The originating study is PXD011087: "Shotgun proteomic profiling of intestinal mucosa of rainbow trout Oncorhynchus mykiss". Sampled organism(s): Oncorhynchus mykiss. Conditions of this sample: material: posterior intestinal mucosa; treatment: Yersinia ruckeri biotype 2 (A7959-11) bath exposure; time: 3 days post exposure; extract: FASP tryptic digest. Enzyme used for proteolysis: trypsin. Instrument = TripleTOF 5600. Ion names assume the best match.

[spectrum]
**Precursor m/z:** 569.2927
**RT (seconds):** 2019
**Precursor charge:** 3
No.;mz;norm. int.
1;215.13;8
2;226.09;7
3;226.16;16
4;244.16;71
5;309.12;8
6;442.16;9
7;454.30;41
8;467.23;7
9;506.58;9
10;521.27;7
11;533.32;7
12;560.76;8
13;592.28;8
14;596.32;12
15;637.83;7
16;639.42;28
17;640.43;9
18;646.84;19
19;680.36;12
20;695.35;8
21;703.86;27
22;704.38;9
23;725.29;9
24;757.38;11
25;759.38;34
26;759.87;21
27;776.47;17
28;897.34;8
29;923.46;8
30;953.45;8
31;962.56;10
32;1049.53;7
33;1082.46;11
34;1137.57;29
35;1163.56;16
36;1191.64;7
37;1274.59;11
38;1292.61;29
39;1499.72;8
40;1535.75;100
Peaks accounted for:
226.16  y2-H2O
244.16  y2
454.30  y4
596.32  y10 2+
637.83  y11-H2O 2+
639.42  y6
646.84  y11 2+
695.35  y12-NH3 2+
703.86  y12 2+
759.38  y13-H2O 2+
759.87  y13-NH3 2+
776.47  y7
962.56  y8
1191.64  y10
1535.75  y13
Best hit: GIENTDNWHGKPLPK (firm)
Elemental formula: C76H116N22O23; Precursor mass error: -1.2 ppm; Matched intensity: 61%; Measured neutral mass: 1704.856 Da; Stretches of unproven order: G1-I2, D6-N7, G10-K11, P12-L13, P14-K15